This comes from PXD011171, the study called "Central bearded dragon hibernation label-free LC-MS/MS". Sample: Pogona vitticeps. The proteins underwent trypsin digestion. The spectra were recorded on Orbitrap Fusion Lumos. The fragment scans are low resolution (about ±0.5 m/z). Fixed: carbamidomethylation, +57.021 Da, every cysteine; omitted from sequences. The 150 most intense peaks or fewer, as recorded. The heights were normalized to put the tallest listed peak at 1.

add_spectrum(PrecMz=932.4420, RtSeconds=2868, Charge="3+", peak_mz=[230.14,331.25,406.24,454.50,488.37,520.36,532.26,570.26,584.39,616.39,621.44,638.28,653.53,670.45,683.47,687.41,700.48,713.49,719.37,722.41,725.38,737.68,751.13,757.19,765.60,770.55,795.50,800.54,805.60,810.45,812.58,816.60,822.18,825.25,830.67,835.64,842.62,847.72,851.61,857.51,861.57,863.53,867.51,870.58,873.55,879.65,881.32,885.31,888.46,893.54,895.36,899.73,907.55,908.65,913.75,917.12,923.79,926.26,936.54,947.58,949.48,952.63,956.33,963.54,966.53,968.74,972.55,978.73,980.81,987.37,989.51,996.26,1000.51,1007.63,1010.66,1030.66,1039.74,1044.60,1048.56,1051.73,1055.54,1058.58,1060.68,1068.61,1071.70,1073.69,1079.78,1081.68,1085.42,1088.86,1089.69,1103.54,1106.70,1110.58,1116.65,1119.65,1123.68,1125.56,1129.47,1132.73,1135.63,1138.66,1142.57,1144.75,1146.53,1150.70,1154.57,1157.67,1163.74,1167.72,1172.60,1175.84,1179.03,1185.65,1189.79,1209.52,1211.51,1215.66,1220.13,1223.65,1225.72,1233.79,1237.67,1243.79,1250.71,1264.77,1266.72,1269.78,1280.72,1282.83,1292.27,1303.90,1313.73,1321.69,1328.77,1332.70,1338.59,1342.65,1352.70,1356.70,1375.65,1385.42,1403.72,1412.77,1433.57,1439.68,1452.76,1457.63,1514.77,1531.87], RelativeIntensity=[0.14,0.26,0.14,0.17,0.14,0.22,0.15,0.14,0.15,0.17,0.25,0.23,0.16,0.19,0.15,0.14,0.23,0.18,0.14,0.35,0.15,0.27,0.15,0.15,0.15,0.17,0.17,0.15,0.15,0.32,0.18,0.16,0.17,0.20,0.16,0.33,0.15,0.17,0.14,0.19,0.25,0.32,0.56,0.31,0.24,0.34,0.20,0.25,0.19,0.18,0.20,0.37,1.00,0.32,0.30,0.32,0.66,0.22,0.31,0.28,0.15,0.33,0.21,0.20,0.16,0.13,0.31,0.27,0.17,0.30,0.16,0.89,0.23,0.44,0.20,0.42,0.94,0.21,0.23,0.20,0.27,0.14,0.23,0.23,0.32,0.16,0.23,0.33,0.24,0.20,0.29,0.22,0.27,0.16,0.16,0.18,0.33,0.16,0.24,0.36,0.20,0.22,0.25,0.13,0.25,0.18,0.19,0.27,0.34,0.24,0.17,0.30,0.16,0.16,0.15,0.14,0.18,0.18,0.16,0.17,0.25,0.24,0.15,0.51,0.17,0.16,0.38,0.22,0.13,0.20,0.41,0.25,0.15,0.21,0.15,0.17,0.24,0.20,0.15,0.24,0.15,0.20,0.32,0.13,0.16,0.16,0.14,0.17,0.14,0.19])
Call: LGCNSSVSPSFQQHCVATLTTKASSQ
Match confidence: confident, 99%
PTMs: only the fixed ones
Elemental formula: C115H187N35O42S2
Calculated monoisotopic mass: 2794.3014 Da
Mass error: +1.0 ppm
Protein match: Inositol-tetrakisphosphate 1-kinase (ITPK1, A0A6J0UCQ4)
Measured neutral mass: 2794.304 Da
Residues whose order the peaks leave open: L1-C3, N4-S5, S6-V7, K22-Q26
Annotated peaks:
y5: 520.36
y6: 621.44
y7: 722.41
y8: 835.64
y9: 936.54
y10: 1007.63
y11: 1106.70
y12: 1266.72
y13: 1403.72
y14: 1531.87
y15(2+): 830.67
y17(2+): 947.58
y18(2+): 996.26
y19(2+): 1039.74
y21(2+): 1132.73
b3: 331.25
b5: 532.26
b10: 989.51
b14(2+): 765.60
b21(2+): 1138.66